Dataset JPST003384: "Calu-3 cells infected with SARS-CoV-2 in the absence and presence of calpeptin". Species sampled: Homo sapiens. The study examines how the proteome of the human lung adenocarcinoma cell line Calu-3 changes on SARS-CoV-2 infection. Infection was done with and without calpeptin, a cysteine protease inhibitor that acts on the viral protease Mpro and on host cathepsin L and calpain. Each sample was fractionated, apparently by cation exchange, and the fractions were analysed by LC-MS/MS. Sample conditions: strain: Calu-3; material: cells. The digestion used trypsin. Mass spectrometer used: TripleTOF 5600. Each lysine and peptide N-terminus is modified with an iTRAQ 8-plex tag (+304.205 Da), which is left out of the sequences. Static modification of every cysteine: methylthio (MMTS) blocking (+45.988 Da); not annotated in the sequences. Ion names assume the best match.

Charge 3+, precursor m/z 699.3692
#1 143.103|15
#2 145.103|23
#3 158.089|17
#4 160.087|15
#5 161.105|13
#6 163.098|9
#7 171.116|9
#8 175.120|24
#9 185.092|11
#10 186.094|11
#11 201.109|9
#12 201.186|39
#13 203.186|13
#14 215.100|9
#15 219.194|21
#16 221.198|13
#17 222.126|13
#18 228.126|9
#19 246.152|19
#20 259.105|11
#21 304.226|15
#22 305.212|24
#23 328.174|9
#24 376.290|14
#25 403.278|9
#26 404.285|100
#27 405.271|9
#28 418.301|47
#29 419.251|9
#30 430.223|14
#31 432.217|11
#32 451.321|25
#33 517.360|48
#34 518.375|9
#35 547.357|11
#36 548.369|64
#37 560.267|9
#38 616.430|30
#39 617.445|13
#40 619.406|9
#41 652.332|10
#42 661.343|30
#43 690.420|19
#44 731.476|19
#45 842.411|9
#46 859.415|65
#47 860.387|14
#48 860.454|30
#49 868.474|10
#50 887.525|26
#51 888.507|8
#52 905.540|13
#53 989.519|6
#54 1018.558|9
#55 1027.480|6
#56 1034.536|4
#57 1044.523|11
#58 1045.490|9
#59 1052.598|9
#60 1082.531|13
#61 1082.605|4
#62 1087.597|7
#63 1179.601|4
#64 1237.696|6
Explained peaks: 175.120: y1; 246.152: y2; 432.217: y4; 661.343: y6; 859.415: y8; 430.223: y8^2; 1044.523: y10; 404.285: b1; 517.360: b2; 616.430: b3; 731.476: b4; 905.540: b6; 1052.598: b7; 1237.696: b9; 842.411: y8-17; 1027.480: y10-17; 887.525: b6-18; 376.290: a1
Best hit: VLVDSSFGQPTTQGEAR
Est. probability: 0.99
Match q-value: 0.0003